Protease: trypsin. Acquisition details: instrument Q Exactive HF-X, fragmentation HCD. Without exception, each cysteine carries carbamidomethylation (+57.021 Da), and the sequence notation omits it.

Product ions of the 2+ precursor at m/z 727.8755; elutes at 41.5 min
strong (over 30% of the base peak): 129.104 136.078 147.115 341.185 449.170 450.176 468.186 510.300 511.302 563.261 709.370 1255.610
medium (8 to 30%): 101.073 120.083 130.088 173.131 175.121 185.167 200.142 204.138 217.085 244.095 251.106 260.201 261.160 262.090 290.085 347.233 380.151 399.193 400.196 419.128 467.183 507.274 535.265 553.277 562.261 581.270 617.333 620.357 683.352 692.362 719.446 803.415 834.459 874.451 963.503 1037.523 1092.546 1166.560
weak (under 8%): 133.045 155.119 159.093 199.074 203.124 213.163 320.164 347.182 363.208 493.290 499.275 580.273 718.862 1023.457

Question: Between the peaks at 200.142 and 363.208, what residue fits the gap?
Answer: Taking the difference yields 163.066, in agreement with tyrosine (Y), residue mass 163.063.

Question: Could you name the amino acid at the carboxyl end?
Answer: Arginine, symbol R.

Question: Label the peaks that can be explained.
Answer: 175.121 [y1]; 507.274 [y4]; 620.357 [y5]; 834.459 [y7]; 963.503 [y8]; 1092.546 [y9]; 1255.610 [y10]; 692.362 [y11++]; 200.142 [b2]; 363.208 [b3]; 683.352 [y11-H2O++]; 120.083 [F immonium]; 136.078 [Y immonium]

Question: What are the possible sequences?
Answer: AKYEEDVIFANR (99%)
Looks chimeric with: CEEYAWEQVNK/2 at m/z 728.32, with 147.115 [y1]; 261.160 [y2]; 290.085 [b2]; 419.128 [b3]; 617.333 [y5]; 803.415 [y6]; 874.451 [y7]; 1037.523 [y8]; 1166.560 [y9]